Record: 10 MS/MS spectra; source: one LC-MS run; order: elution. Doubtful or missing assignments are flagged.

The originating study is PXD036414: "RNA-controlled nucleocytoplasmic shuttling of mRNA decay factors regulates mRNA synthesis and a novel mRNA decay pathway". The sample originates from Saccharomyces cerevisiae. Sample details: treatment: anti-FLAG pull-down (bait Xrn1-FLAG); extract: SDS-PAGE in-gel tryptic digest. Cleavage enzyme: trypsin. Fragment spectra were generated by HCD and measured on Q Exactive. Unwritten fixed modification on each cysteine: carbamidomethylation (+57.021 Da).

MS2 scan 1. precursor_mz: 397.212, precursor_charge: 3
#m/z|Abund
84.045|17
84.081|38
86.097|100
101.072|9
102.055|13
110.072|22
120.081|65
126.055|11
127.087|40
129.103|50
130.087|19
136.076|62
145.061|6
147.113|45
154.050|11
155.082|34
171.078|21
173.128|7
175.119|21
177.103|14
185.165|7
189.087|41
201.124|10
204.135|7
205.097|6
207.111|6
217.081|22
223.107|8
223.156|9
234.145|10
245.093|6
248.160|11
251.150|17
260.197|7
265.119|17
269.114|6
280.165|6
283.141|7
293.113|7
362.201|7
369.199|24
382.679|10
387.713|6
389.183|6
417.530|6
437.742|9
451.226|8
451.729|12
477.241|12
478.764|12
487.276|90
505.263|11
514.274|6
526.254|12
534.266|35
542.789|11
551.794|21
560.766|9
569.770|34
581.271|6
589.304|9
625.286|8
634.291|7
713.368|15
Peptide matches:
* SEVRDQINTK (prob. 90%)
Molecular formula: C48H84N16O19
Explained intensity: 43%
Backbone bonds with an ion: 6 of 9
Order taken from the database: R4-I7
Assigned peaks:
immonium L/I: 86.097
y8^2+: 487.276
y1-H2O: 129.103
y1: 147.113
a2: 189.087
immonium K-NH3: 84.081
b2: 217.081
y9^2+: 551.794
y1-NH3: 130.087
immonium E-H2O: 84.045
immonium E: 102.055
y8-NH3^2+: 478.764
y9-H2O^2+: 542.789
y2: 248.160
immonium Q: 101.072
y7^2+: 437.742
y3: 362.201

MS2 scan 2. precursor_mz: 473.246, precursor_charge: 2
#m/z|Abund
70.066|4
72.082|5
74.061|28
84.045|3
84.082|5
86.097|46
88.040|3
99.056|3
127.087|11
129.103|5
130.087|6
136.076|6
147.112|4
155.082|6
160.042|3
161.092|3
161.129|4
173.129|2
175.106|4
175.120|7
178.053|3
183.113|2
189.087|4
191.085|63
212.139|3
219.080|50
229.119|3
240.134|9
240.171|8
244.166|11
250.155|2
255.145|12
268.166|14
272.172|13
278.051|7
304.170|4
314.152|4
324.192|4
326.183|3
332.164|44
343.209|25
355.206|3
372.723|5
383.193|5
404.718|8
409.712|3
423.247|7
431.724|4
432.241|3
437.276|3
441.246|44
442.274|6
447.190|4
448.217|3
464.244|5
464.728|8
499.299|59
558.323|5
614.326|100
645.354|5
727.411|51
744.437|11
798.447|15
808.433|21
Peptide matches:
* M[Oxidation]ATPREPK (prob. 45%)
* none of these (prob. 55%)
Assigned peaks:
a2: 191.085
y6: 727.411
b2: 219.080
precursor-CH4SO^2+: 441.246
immonium T: 74.061
y7: 798.447
y2: 244.166
precursor-NH3^2+: 464.728
y1-NH3: 130.087
b2-CH4SO: 155.082
y1-H2O: 129.103
immonium K-NH3: 84.082
precursor-H2O^2+: 464.244
immonium P: 70.066
y1: 147.112
immonium E-H2O: 84.045
y6-H2O^2+: 355.206

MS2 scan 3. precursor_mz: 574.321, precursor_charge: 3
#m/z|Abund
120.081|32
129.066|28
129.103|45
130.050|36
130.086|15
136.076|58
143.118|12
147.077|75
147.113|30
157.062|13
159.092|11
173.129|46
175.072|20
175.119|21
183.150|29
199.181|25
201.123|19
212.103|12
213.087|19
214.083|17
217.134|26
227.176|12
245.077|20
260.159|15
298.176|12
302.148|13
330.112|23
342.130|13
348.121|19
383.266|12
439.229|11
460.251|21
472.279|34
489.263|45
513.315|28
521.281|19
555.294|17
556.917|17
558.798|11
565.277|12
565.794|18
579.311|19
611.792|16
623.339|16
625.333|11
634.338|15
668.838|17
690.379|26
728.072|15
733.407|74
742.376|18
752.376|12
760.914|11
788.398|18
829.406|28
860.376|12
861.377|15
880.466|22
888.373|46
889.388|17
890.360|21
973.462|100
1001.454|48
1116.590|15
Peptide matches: unknown

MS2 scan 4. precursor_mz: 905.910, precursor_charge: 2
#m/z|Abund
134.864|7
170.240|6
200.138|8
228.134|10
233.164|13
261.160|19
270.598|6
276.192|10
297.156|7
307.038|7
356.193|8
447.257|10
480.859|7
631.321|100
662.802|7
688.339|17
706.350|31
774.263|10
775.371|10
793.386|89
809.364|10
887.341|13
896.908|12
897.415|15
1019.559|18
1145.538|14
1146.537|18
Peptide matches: no peptide assigned

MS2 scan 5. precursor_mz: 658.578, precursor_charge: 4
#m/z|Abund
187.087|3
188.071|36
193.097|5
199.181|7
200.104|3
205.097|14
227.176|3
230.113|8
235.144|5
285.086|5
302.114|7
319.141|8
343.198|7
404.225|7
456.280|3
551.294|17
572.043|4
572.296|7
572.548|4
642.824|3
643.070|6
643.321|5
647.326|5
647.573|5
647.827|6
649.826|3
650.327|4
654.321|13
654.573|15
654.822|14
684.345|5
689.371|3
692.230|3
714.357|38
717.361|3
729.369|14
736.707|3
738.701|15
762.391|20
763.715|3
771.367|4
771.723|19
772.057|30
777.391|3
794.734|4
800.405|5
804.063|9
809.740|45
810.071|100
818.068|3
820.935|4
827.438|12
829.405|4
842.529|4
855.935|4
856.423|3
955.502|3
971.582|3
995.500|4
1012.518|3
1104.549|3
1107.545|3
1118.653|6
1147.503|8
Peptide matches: not identified

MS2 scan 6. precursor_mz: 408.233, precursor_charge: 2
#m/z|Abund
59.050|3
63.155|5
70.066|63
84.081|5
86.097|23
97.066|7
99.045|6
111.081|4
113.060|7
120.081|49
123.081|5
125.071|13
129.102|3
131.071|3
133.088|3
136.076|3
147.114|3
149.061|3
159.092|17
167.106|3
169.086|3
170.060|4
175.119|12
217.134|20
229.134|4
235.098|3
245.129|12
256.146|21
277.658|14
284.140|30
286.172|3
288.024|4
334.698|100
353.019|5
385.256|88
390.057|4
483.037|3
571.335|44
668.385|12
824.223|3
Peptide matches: unassigned

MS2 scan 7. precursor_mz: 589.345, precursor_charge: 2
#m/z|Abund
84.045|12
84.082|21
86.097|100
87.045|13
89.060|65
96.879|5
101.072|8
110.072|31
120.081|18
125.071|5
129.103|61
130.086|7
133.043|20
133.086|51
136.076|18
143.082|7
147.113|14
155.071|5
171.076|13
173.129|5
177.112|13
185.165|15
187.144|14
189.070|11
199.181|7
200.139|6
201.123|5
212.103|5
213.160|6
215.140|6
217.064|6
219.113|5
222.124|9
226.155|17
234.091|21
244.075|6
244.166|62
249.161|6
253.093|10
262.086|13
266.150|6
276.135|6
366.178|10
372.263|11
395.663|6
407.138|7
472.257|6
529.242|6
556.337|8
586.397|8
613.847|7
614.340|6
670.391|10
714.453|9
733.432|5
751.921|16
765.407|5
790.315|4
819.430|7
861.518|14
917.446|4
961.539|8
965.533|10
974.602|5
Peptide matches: none found

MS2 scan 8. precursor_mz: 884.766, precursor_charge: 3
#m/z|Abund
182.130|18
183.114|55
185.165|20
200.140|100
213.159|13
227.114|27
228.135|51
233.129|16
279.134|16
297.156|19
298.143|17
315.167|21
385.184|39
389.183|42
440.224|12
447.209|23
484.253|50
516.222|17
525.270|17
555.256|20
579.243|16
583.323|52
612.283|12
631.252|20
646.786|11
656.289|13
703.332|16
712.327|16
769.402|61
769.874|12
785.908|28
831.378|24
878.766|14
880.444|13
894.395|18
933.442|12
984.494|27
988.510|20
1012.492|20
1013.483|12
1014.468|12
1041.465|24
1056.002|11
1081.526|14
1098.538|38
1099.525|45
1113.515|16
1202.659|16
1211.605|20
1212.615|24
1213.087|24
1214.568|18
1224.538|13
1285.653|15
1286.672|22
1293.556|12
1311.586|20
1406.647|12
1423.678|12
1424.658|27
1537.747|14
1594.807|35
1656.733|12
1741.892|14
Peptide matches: no peptide assigned

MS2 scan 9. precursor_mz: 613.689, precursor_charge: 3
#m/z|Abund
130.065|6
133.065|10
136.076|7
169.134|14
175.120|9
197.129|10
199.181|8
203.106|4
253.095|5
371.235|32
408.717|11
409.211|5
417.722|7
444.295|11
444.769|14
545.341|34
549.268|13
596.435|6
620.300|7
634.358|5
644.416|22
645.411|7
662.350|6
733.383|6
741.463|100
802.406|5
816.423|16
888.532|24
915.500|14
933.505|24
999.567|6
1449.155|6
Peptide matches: unknown

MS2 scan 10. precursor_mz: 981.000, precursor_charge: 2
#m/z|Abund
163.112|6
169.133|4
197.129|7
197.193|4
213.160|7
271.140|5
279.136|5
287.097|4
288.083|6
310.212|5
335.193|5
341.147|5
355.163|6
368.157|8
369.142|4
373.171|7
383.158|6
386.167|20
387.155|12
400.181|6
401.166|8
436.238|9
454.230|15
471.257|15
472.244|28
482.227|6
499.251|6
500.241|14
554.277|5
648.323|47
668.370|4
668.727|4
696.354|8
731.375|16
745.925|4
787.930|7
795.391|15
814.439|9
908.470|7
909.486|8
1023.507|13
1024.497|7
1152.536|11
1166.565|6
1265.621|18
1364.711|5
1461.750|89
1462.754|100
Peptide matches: unidentified